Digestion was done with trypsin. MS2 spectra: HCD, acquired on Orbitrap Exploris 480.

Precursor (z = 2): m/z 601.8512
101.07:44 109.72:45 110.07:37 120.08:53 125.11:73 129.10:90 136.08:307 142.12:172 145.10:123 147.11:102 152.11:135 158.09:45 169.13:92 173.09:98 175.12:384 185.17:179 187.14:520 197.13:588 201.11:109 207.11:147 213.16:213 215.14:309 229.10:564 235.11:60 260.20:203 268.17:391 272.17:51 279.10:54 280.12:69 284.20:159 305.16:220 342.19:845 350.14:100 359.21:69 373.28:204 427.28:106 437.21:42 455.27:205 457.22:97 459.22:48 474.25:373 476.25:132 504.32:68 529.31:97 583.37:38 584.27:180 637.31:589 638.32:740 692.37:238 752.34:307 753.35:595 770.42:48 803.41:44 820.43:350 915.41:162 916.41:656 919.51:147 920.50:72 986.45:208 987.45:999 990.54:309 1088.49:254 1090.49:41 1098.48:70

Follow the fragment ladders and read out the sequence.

For precursor m/z 601.8512 and charge 2+: neutral mass 1201.688 Da.

y series from the C-terminal end, starting value H2O + H+ (19.018):
y1 175.12: +156.10 = R
y2 272.17: +97.05 = P
y3 359.21: +87.04 = S
y5 529.31: +170.10 = a gap consistent with A + V, or G + L/I
y6 692.37: +163.06 = Y
y7 820.43: +128.06 = Q
y8 919.51: +99.08 = V
y9 990.54: +71.03 = A
From the last y ion up to MH+: 212.16 = a gap consistent with L/I + V

Series: b; read from: N-terminus; start: a proton (1.007):
b2 213.16: +212.15 = a gap consistent with L/I + V
b3 284.20: +71.04 = A

Sequence with mass gaps: [gap 212.15]AVQY[gap 170.10]SPR.

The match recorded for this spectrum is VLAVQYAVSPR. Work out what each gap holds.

VL accounts for the 212.15 gap (calc. 212.152).
AV accounts for the 170.10 gap (calc. 170.106).
The peptide's calculated mass is 1201.682 Da.

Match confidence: 99%
Fragment ions:
101.07 immonium Q
136.08 immonium Y
158.09 y1-NH3
175.12 y1
185.17 a2
213.16 b2
272.17 y2
284.20 b3
359.21 y3
529.31 y5
692.37 y6
803.41 y7-NH3
820.43 y7
919.51 y8
990.54 y9